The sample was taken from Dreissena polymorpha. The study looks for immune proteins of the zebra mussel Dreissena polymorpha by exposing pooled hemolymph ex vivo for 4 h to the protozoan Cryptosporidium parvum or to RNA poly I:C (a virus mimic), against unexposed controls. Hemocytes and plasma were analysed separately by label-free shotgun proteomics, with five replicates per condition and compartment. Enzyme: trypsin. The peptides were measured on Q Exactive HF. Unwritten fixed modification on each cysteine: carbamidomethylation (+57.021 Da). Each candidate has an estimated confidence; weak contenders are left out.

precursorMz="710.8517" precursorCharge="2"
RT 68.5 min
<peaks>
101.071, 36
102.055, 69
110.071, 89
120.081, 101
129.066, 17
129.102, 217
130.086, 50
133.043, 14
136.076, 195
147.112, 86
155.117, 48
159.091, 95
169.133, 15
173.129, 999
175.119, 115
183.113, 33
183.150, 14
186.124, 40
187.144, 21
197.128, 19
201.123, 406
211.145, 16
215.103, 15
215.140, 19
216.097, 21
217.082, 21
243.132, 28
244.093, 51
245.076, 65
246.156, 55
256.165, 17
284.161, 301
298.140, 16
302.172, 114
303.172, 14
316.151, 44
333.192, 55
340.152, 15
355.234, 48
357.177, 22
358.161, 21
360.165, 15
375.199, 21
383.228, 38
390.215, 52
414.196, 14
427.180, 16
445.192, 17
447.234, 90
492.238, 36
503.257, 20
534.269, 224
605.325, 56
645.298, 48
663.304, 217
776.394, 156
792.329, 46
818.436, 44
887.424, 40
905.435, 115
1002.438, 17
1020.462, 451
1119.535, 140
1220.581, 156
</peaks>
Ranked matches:
* SLTVDELESGGWK [99%]
Molecular formula: C62H97N15O23; Precursor error: +0.5 ppm; Bonds covered: 11 of 12; Precursor neutral mass: 1419.689 Da; Stretches of unproven order: S1-L2
Fragment assignments:
  102.055 immonium E
  129.102 y1-H2O
  130.086 y1-NH3
  147.112 y1
  159.091 immonium W
  173.129 a2
  183.113 b2-H2O
  187.144 internal-LT-CO
  197.128 internal-LT-H2O
  201.123 b2
  215.103 internal-VD
  215.140 internal-LT
  217.082 internal-ES
  243.132 internal-EL
  245.076 internal-DE
  284.161 b3-H2O
  298.140 internal-TVD-H2O
  302.172 b3
  316.151 internal-TVD
  333.192 y2
  340.152 internal-DEL-H2O
  358.161 internal-DEL
  383.228 b4-H2O
  390.215 y3
  445.192 internal-TVDE
  447.234 y4
  534.269 y5
  663.304 y6
  776.394 y7
  887.424 b8
  905.435 y8
  1020.462 y9
  1119.535 y10
  1220.581 y11